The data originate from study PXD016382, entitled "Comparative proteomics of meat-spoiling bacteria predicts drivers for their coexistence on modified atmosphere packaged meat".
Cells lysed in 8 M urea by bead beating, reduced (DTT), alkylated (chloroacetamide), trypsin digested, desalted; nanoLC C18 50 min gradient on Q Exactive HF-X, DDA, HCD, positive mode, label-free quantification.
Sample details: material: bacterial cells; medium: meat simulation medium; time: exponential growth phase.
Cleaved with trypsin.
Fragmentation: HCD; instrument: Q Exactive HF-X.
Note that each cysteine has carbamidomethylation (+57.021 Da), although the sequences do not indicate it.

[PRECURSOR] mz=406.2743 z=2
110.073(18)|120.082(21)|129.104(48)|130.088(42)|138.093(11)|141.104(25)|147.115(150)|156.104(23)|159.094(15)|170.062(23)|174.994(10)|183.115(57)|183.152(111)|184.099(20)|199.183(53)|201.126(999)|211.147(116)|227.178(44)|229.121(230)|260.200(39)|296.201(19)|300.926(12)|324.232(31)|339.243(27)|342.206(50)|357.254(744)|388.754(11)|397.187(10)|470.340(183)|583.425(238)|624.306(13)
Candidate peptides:
#1 DLLIPIK, probability 0.99
Modifications: none
Explained intensity: 91%
Bond coverage: 5 of 6
Precursor neutral mass: 810.534 Da
Stretches of unproven order: D1-L2
Identified fragments:
147.115 y1
260.200 y2
357.254 y3
470.340 y4
583.425 y5
229.121 b2
342.206 b3
129.104 y1-18
130.088 y1-17
339.243 y3-18
201.126 a2
183.152 internal IP-28
199.183 internal LL-28
211.147 internal IP
227.178 internal LL
324.232 internal LIP